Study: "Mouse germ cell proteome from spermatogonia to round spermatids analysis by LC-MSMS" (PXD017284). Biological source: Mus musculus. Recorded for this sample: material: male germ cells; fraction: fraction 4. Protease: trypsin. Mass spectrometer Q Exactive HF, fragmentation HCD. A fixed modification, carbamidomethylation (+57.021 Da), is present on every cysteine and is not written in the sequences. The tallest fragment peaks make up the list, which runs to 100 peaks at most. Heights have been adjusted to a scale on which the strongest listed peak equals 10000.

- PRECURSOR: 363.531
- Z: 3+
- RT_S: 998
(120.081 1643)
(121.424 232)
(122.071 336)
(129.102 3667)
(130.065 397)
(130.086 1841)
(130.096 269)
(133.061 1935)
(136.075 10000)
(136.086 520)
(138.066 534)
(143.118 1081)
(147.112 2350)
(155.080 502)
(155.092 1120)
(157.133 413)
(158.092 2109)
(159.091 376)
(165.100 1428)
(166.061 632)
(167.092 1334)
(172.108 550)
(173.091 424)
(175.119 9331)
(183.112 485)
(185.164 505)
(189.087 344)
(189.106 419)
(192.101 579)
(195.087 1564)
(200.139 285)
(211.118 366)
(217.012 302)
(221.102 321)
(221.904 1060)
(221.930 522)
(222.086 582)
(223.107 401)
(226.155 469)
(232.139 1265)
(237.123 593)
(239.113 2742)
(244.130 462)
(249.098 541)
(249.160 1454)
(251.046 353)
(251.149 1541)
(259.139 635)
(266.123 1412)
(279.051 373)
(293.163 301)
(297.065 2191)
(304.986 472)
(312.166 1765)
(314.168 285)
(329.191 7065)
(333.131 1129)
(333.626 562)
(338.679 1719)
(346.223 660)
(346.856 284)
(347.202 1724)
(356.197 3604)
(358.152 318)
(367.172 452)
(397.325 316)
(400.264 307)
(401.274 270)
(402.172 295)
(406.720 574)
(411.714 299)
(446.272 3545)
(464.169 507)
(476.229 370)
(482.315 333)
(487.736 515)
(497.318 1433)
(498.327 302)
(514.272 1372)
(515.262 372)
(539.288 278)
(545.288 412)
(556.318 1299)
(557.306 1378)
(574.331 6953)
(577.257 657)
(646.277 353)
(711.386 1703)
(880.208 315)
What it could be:
- LYTHQVATR, 0.99
Modified residues: none | Share of listed intensity explained: 54% | Bond coverage: 6 of 8 | Species: Mus musculus | Neutral mass: 1087.571 Da
Interpreted peaks: imm. Y at 136.075 | y1 at 175.119 | y3-18 at 329.191 | y5 at 574.331 | y6(2+) at 356.197 | y4 at 446.272 | internal TH at 239.113 | y1-17 at 158.092 | y3 at 347.202 | y6 at 711.386 | a2 at 249.160 | y3-18(2+) at 165.100 | internal HQ at 266.123 | y5-17 at 557.306 | y5-18 at 556.318 | b2-18 at 259.139 | y7(2+) at 406.720 | internal AT-18 at 155.080 | internal THQ at 367.172 | internal AT at 173.091 | b4 at 515.262 | internal TH-28 at 211.118 | internal TH-18 at 221.102